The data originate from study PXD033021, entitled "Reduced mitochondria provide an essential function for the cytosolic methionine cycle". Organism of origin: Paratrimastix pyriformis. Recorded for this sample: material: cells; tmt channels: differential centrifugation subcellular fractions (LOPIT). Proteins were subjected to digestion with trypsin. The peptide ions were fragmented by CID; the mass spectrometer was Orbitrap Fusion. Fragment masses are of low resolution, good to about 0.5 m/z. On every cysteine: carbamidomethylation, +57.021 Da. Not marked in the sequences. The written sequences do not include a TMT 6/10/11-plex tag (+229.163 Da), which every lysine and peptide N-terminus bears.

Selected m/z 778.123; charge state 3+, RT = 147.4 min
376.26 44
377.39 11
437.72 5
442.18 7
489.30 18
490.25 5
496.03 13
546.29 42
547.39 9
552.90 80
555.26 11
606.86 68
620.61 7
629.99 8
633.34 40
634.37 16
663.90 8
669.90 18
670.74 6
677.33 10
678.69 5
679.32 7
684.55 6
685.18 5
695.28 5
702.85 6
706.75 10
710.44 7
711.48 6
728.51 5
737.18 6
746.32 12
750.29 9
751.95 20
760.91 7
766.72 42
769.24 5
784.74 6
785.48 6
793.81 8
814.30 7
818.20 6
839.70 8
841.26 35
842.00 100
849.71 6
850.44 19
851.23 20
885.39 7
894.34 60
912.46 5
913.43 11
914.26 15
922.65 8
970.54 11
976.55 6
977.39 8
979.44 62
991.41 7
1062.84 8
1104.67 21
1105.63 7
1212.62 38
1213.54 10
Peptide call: IVLPFNQESVETISGLK, probability 0.99
PTMs: only the fixed ones; Formula: C101[13C]8H180N22[15N]2O31; Matched intensity: 40%; Protein match: Uncharacterized protein (PAPYR_6373, A0ABQ8UFF5); Residues: 198-214; Protein's organism: Paratrimastix pyriformis; Order taken from the database: I1-V2, F5-N6, Q7-V10, E11-T12
Fragment annotation: {"376.26": "y1", "377.39": "y1 13C", "442.18": "b2", "489.30": "y2", "490.25": "y2 13C", "546.29": "y3", "547.39": "y3 13C", "555.26": "b3", "633.34": "y4", "669.90": "b10-18^2", "710.44": "y11^2", "728.51": "y5-18", "746.32": "y5", "793.81": "b12^2", "841.26": "y13^2", "850.44": "b13^2", "894.34": "b14^2", "913.43": "b6", "922.65": "b15^2", "976.55": "y7", "979.44": "b16^2"}